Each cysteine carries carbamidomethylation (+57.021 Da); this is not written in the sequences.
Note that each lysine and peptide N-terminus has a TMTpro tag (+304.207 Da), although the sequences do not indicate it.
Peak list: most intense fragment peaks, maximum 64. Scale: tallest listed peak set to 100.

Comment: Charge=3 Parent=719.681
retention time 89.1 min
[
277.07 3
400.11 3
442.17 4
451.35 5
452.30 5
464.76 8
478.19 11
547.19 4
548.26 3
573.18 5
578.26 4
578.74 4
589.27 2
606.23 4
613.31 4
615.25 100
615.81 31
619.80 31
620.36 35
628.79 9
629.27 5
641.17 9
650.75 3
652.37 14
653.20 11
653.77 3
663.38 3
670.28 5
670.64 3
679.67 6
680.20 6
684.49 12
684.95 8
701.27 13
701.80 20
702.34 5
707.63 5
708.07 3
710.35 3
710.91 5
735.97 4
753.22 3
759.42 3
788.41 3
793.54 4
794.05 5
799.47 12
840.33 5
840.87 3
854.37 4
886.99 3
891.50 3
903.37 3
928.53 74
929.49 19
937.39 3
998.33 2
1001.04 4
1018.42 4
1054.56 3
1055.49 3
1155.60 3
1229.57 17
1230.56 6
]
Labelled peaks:
478.19 → y4
641.17 → y5
788.41 → y6
903.37 → y7
1018.42 → y8
1229.57 → y11
615.25 → y11 2+
753.22 → y13 2+
652.37 → b3
799.47 → b4
928.53 → b5
929.49 → b5 13C
1230.56 → y11 13C
Peptide: SFLFEPGGDDFYGVM(ox)R
Estimated confidence: 99%
Modifications: oxidation on M15; Monoisotopic mass: 2156.0209 Da; Intensity explained: 45%; Bonds covered: 8 of 15; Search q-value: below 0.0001; Taxon: Streptomyces formicae

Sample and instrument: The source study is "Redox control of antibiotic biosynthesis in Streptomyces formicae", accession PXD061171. Taxonomy: Streptomyces formicae. Recorded for this sample: material: whole-cell biomass; medium: SFM agar; time: 5 days growth. The protease used was trypsin. Instrument = Orbitrap Eclipse; fragmentation = CID. Fragments were measured at unit resolution, so match them within 0.5 m/z.